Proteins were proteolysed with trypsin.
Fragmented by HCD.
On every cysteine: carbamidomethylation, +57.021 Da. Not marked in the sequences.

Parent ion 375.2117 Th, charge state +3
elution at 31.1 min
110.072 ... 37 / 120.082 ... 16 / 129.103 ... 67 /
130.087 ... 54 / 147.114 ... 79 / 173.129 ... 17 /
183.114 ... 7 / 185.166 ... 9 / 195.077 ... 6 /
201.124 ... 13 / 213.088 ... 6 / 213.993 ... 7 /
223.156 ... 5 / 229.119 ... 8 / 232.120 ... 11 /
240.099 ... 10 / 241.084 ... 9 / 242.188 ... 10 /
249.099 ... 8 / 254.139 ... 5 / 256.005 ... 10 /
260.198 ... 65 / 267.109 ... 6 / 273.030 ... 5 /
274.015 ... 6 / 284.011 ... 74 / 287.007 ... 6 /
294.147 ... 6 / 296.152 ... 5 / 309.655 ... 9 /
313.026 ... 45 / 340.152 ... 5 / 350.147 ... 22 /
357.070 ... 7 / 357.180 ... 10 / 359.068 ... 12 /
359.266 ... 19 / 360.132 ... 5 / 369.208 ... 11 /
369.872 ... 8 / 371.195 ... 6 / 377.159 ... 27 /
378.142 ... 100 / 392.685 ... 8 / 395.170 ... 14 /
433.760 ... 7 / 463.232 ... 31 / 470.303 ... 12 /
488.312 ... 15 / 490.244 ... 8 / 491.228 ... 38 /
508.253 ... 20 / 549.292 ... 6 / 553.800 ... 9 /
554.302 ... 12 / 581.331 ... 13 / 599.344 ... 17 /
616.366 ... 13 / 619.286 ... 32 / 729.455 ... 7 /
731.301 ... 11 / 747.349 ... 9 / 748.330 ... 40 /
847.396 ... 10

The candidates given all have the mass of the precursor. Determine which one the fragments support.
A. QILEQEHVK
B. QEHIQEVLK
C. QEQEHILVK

The answer is B, QEHIQEVLK.

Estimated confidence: 99%
Labelled peaks: 378.142 b3-NH3 | 147.114 y1 | 129.103 y1-H2O | 260.198 y2 | 130.087 y1-NH3 | 748.330 b6-NH3 | 491.228 b4-NH3 | 110.072 imm. H | 619.286 b5-NH3 | 377.159 b3-H2O | 508.253 b4 | 359.266 y3 | 599.344 y5-NH3 | 488.312 y4 | 395.170 b3 | 201.124 int(EV-CO) | 616.366 y5 | 470.303 y4-H2O | 369.208 prec-H2O+++ | 242.188 y2-H2O | 357.180 int(QEV) | 240.099 b2-H2O | 847.396 b7-NH3 | 309.655 b5-H2O++ | 241.084 b2-NH3 | 747.349 b6-H2O | 490.244 b4-H2O | 249.099 int(EH-H2O) | 229.119 int(EV) | 729.455 y6 | 433.760 y7++ | 267.109 int(EH) | 371.195 int(IQE)